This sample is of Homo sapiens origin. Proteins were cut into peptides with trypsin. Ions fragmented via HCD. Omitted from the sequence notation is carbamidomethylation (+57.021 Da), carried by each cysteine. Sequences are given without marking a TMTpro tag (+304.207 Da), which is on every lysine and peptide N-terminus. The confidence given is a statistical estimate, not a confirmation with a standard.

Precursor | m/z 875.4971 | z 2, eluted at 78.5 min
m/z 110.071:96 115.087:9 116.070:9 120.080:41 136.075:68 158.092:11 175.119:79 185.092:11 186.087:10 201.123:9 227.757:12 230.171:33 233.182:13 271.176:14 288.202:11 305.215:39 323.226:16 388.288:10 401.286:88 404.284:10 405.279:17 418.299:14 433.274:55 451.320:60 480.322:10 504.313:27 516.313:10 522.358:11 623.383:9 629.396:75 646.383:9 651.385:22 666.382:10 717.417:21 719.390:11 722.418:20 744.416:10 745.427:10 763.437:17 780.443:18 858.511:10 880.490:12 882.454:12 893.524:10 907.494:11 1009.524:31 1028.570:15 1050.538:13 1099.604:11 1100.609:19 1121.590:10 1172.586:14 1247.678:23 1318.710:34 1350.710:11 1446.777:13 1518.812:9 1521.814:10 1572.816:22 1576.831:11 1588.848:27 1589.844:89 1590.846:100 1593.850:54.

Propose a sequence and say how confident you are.
QAFAGQVDLDLLR (very high, 99%)

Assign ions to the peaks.
120.080 (immonium F), 158.092 (y_1-NH3), 175.119 (y_1), 271.176 (y_2-NH3), 288.202 (y_2), 305.215 (whole tag), 401.286 (y_3), 405.279 (a_1), 433.274 (b_1), 504.313 (b_2), 516.313 (y_4), 623.383 (a_3), 629.396 (y_5), 722.418 (b_4), 744.416 (y_6), 907.494 (b_6), 1028.570 (y_9), 1099.604 (y_10), 1121.590 (b_8)

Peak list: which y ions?
y1, y2, y3, y4, y5, y6, y9 and y10.

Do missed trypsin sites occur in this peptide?
There are none.